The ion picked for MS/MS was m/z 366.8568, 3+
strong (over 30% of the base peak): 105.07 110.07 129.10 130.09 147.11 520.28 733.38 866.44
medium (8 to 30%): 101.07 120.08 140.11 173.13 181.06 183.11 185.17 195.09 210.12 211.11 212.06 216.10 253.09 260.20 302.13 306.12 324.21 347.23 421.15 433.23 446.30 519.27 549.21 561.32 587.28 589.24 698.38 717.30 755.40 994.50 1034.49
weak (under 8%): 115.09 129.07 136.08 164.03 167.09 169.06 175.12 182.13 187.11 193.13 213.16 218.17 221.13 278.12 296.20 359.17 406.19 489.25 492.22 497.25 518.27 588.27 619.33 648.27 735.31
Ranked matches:
  SQQGHDVSLK (confidence 99%)
Formula: C45H75N15O17 | Calculated monoisotopic mass: 1097.5465 Da | Error: +1.8 ppm | Cleavages seen: 8 of 9 | Protein's organism: Bacillus subtilis | Measured neutral mass: 1097.549 Da | Residues whose order the peaks leave open: S1-Q2
Fragment assignments: y1 = 147.11; y2 = 260.20; y3 = 347.23; y4 = 446.30; y5 = 561.32; y6 = 698.38; y7 = 755.40; b2 = 216.10; y1-H2O = 129.10; y1-NH3 = 130.09; y8-NH3 = 866.44; y8-H2O++ = 433.23; y9-NH3 = 994.50; y9-H2O++ = 497.25; b7-NH3 = 735.31; int DVS = 302.13; immonium Q = 101.07; immonium H = 110.07

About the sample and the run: Sample origin: Bacillus subtilis subsp. subtilis str. 168. The study maps protein–protein interactions in Bacillus subtilis by combining in-cell crosslinking MS, co-fractionation MS and AlphaFold-Multimer structure prediction. In this co-fractionation dataset, lysates of cells crosslinked in vivo with DSSO and of untreated cells (three replicates each) were separated by size exclusion chromatography and fractions analysed by label-free LC-MS/MS to compare co-elution profiles. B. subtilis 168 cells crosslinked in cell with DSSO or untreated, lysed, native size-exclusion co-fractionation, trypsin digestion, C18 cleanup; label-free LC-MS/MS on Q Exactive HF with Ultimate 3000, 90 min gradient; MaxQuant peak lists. Sample details: strain: 168. The digestion used trypsin.